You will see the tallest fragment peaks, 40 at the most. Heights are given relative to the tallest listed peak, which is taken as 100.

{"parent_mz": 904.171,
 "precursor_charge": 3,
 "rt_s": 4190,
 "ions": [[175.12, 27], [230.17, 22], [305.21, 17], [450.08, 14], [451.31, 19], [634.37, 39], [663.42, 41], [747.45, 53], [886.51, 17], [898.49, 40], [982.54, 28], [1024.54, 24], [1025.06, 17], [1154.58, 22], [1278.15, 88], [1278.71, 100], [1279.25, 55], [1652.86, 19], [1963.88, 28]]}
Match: (+304.21)-SELLPAGWNNNK(+304.21)DLYVLR
Est. probability: 0.90
Elemental formula: C111[13C]14H198N28[15N]4O34; Matched intensity: 40%; Bond coverage: 5 of 17; From protein: Proteasome inhibitor PI31 subunit (PSMF1, Q92530); Location: 51-68; Neutral mass: 2709.491 Da; Order not fixed by the main ion series: S1-L3, P5-A6, G7-D13, L14-L17
Assignments: {"y1": 175.12, "cleaved tag": 305.21, "b3": 634.37, "y5": 663.42, "b4": 747.45, "y12++": 898.49, "y14++": 982.54, "b13++": 1024.54}

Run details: The study's record names Homo sapiens and Bos taurus. Conditions of this sample: strain: Expi293; material: cell line tryptic peptides; treatment: Tris quench. The digestion used trypsin. Fragmentation was carried out by HCD, with Orbitrap Ascend as the instrument.